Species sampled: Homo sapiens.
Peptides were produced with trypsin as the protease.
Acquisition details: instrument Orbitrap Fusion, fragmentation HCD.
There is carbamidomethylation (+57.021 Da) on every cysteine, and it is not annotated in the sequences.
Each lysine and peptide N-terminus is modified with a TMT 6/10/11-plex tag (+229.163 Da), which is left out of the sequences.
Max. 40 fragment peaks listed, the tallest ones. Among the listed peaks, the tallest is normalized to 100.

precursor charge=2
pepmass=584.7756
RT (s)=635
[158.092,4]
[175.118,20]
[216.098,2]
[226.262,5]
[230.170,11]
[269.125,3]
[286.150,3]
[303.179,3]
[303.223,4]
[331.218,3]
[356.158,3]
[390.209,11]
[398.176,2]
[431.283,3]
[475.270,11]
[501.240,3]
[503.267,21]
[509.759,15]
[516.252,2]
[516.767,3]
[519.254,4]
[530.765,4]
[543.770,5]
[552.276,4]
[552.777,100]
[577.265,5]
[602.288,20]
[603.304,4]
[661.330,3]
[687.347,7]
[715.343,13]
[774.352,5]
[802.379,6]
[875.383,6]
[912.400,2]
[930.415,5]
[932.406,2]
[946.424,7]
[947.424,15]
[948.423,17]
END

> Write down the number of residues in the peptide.
8 residues long.

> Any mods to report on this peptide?
Yes, record oxidation on M4.

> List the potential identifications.
TGDM(ox)ESQR (0.99)

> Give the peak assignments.
  158.092 y1-NH3
  175.118 y1
  230.170 cleaved tag
  286.150 y2-NH3
  303.179 y2
  303.223 a1
  331.218 b1
  390.209 y3
  475.270 a3
  501.240 y4-H2O
  503.267 b3
  519.254 y4
  552.777 p-CH4SO++
  602.288 y5-CH4SO
  715.343 b5-CH4SO
  802.379 b6-CH4SO

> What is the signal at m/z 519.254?
m/z 519.254: y4, the last 4 residues (ESQR), charge 1+.

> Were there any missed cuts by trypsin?
No.

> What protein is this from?
Tubulin-specific chaperone C (TBCC, Q15814), residues 13 to 20.